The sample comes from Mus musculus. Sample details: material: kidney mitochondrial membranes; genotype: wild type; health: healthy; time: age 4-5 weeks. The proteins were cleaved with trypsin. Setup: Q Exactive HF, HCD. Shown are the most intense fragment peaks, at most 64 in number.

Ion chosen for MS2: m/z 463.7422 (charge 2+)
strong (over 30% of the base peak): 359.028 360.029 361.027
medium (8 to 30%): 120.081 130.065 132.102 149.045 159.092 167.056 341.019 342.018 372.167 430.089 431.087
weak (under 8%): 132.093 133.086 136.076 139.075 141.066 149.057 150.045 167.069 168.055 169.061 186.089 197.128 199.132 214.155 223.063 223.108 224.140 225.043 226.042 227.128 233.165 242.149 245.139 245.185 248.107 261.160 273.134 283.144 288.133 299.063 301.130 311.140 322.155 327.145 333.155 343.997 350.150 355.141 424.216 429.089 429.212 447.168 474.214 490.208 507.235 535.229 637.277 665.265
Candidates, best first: {"ANWYFLL": 0.55}
Neutral mass: 925.470 Da
Annotation:
ion	m/z
y(1)+	132.102
y(2)+	245.185
b(2)+	186.089
b(3)+	372.167
b(4)+	535.229
b(2)-NH3+	169.061
b(3)-NH3+	355.141
b(5)-NH3+	665.265
a(4)+	507.235
F immonium	120.081
Y immonium	136.076
W immonium	159.092